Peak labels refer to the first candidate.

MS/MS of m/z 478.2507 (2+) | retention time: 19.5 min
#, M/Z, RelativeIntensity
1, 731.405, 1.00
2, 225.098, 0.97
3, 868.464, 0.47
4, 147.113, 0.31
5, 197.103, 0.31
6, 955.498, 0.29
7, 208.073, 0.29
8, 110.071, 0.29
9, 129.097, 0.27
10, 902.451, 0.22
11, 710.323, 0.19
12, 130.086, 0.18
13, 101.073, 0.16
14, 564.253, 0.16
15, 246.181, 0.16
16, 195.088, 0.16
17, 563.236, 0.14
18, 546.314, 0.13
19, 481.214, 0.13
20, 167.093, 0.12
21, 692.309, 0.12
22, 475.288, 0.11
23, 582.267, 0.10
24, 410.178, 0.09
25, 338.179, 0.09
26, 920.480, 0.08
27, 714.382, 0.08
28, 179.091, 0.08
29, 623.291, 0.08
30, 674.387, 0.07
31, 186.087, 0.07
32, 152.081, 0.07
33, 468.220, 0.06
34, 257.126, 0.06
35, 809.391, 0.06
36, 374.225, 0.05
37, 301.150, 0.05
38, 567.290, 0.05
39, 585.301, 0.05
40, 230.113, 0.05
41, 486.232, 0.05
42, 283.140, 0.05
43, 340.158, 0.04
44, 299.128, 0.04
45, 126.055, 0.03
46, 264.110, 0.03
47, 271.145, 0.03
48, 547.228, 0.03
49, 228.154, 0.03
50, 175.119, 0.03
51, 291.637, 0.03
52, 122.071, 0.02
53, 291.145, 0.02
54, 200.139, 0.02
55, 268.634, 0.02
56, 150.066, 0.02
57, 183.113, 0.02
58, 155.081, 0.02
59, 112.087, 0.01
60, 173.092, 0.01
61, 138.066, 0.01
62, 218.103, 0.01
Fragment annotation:
y1 +K: 147.11
y2 +V: 246.18
y4 +TQ: 475.29
y6 +QA: 674.39
y7 +G: 731.41
y8 +H: 868.46
b2 +SH: 225.10
b4 +GQ: 410.18
b5 +A: 481.21
b6 +T: 582.27
b6++: 291.64
b7 +Q: 710.32
b8 +V: 809.39
y1-NH3: 130.09
y7-NH3: 714.38
b3-H2O: 264.11
b6-H2O: 564.25
b7-H2O: 692.31
a2: 197.10
precursor: 955.50
int. AT-H2O: 155.08
int. HG-CO: 167.09
int. AT: 173.09
int. GQ: 186.09
int. HG: 195.09
int. TQ: 230.11
int. GQA: 257.13
int. QAT-H2O: 283.14
int. QAT: 301.15
Q immonium: 101.07
H immonium: 110.07
Top candidate: SHGQATQVK
P(correct): 99%
Monoisotopic mass: 954.4883 Da | Mass error: -1.5 ppm | Matched intensity: 74% | Cleavages seen: 8 of 8 | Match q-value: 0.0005 | Source protein: Guanylate cyclase (EOD39_8564, A0A662YZ26) | Cleavage: one end was not made by the enzyme

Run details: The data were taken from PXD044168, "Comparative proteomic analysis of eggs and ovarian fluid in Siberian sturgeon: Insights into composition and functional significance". The specimen is from Acipenser baerii. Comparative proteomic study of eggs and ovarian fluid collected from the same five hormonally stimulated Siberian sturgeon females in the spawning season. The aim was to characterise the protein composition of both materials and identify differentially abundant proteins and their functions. The peptides come from proteins digested with trypsin. Measurements were performed with Orbitrap Exploris 480 as the instrument.